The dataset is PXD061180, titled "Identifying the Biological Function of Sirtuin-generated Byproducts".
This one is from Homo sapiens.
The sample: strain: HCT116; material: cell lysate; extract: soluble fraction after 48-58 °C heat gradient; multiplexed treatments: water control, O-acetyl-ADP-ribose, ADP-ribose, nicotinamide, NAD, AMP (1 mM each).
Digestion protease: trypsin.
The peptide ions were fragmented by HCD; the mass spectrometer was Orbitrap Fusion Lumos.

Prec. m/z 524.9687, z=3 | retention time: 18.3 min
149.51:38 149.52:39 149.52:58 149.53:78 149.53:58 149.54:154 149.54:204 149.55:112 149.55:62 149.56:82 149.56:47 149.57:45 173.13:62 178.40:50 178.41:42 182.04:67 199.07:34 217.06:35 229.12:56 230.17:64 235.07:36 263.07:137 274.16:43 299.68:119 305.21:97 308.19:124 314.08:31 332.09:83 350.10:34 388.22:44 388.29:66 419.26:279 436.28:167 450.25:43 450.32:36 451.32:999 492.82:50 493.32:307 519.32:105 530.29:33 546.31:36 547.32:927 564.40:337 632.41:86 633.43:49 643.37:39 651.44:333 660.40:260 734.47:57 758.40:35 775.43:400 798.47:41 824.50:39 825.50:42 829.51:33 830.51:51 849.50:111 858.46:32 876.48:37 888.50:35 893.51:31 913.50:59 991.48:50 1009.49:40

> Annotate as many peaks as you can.
y1 +K(tmtpro) 451.32 | y2 +L 564.40 | y3 +S 651.44 | y4 +M(ox) 798.47 | y5 +D 913.50 | b1 +(tmtpro)-N 419.26 | b2 +Q 547.32 | b3 +I 660.40 | b4 +D 775.43 | b6 +M(ox)S 1009.49 | y3-H2O 633.43 | y4-CH4SO 734.47 | y5-CH4SO 849.50 | b2-NH3 530.29 | b3-NH3 643.37 | b4-NH3 758.40 | b5-CH4SO 858.46 | b6-H2O 991.48 | a2 519.32 | a3 632.41 | M(ox)S-H2O internal 217.06 | ID internal 229.12 | M(ox)S internal 235.07 | DM(ox) internal 263.07 | DM(ox)S-H2O internal 332.09 | DM(ox)S internal 350.10 | cleaved tag 305.21

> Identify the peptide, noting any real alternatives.
(tmtpro)-NQIDM(ox)SLK(tmtpro) (prob. 99%)